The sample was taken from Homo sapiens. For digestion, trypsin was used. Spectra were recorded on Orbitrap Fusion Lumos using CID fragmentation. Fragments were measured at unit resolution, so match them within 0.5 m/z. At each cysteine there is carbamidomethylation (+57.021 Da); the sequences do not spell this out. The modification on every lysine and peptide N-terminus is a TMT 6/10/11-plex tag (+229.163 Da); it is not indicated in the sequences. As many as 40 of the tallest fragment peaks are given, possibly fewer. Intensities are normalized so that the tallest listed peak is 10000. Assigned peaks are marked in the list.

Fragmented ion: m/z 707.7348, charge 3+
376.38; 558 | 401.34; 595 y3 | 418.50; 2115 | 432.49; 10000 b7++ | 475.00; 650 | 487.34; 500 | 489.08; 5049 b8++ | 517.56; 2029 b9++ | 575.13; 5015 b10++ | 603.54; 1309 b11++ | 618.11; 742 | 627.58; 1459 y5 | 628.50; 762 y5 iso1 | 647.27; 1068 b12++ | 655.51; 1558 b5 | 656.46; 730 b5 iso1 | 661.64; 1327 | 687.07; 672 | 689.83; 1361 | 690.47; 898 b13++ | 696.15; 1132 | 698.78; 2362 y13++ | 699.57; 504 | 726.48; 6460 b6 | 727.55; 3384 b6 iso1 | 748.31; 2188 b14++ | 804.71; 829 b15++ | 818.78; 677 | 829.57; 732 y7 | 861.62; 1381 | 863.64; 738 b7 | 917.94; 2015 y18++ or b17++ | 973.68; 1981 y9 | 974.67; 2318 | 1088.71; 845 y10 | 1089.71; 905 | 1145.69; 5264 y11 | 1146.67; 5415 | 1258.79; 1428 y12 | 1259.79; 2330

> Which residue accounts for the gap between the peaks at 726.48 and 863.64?
The gap is 137.16, which matches histidine (H), residue mass 137.06.

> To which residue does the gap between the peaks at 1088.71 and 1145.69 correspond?
The residue mass of glycine (G) is 57.02, which matches the gap of 56.98.

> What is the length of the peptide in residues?
The peptide is 19 residues long.

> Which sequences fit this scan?
GLSPAAHLGDGSSDLILIR
Posterior probability: 99%

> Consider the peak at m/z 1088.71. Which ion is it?
The ion y10 gives the peak at m/z 1088.71; it corresponds to the last 10 residues (DGSSDLILIR), charge 1+.